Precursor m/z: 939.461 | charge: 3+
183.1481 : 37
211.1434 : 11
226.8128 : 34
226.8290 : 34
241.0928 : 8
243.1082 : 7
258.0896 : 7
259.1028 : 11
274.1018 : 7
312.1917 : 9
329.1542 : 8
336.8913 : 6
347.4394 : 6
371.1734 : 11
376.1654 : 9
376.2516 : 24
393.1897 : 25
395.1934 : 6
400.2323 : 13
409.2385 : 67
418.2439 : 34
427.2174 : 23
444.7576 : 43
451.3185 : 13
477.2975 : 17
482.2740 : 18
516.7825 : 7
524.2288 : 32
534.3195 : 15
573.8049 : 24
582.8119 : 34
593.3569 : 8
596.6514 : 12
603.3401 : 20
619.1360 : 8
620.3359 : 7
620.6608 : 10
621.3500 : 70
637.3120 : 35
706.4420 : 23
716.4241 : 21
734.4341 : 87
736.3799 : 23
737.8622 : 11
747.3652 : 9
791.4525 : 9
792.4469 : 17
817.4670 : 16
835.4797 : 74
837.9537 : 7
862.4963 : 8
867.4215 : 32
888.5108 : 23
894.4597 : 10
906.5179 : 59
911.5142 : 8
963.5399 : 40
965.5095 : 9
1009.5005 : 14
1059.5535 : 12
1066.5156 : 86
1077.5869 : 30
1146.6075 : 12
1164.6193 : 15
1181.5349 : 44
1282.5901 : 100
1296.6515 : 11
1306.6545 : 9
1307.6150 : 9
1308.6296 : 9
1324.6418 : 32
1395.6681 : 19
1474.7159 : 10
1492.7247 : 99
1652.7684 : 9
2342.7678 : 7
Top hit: (tmtpro)-ATGSITAGNSC(cam)PITDGAAMVLMMSR [confident, 99%]
Modifications: a TMTpro tag on the N-terminus and carbamidomethylation on C11; Chemical formula: C109[13C]7H199N31[15N]2O39S4; Monoisotopic mass: 2815.3661 Da; Matched intensity: 73%; Backbone bonds with an ion: 21 of 24; From protein: Acetyl-CoA acyltransferase (Bd1835, Q6MM13); Position in protein: 274-298; Precursor neutral mass: 2815.361 Da
Ion assignments: [(183.1481, "PI-CO internal"), (211.1434, "PI internal"), (241.0928, "GNS-H2O internal"), (243.1082, "AGN internal"), (258.0896, "C(cam)P internal"), (259.1028, "GNS internal"), (274.1018, "TDG internal"), (312.1917, "PIT internal"), (371.1734, "C(cam)PI internal"), (376.1654, "y_3-NH3"), (376.2516, "b_1"), (393.1897, "y_3"), (427.2174, "PITD internal"), (477.2975, "b_2"), (524.2288, "y_4"), (534.3195, "b_3"), (593.3569, "a_4"), (603.3401, "b_4-H2O"), (621.3500, "b_4"), (637.3120, "y_5"), (706.4420, "a_5"), (716.4241, "b_5-H2O"), (734.4341, "b_5"), (736.3799, "y_6"), (737.8622, "y_14-H2O²⁺"), (817.4670, "b_6-H2O"), (835.4797, "b_6"), (867.4215, "y_7"), (888.5108, "b_7-H2O"), (906.5179, "b_7"), (963.5399, "b_8"), (1009.5005, "y_9"), (1066.5156, "y_10"), (1077.5869, "b_9"), (1146.6075, "b_10-H2O"), (1164.6193, "b_10"), (1181.5349, "y_11"), (1282.5901, "y_12"), (1296.6515, "a_11"), (1307.6150, "b_11-NH3"), (1308.6296, "b_11-NH3+i"), (1324.6418, "b_11"), (1395.6681, "y_13"), (1474.7159, "y_14-H2O"), (1492.7247, "y_14"), (1652.7684, "y_15")]

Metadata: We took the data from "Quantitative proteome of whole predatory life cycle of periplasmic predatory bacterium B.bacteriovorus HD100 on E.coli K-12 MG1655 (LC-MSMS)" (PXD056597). The biological material was derived from Bdellovibrio bacteriovorus HD100. For digestion, trypsin was used. Instrument | Orbitrap Fusion Lumos.